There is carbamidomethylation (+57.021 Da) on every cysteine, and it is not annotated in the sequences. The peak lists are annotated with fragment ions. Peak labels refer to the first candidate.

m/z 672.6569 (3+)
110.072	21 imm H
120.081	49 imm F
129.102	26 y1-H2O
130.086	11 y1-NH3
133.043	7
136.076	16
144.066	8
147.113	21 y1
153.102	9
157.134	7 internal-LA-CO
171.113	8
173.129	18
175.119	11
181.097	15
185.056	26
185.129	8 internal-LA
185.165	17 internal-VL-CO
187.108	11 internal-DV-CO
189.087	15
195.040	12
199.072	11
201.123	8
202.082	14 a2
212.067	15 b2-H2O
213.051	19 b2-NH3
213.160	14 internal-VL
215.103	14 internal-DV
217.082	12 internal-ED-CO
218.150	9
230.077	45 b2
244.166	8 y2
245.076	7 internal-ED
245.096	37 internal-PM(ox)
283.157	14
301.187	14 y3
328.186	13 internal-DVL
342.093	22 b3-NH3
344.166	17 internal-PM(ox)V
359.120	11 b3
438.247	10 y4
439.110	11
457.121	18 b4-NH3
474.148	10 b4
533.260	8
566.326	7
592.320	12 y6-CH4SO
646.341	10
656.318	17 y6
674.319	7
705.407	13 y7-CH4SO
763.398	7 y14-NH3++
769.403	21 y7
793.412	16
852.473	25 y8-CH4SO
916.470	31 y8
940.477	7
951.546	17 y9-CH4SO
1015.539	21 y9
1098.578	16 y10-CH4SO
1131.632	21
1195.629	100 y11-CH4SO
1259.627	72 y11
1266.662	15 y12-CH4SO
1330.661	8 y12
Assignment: DNEDVLAPM(ox)VFLAM(ox)HGPK
Assignment confidence: confident
Other possibilities: n/a
Molecular formula: C88H138N22O28S2
Calculated mass: 2014.9492 Da
Error: -0.2 ppm
Matched intensity: 76%
Cleavages seen: 13 of 17
Stretches of unproven order: D1-N2, V5-L6, P8-M9, A13-M14

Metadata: Species in the dataset: Spodoptera frugiperda and Trichoplusia ni. Sample conditions: strain: Sf21; material: cells; extract: tryptic peptides, high pH reversed-phase prefractionated; method: MaxQuant Andromeda peak list, HCD FTMS. Proteins were subjected to digestion with trypsin. The peak lists were processed by MaxQuant, which moves fragments of known charge to their 1+ m/z.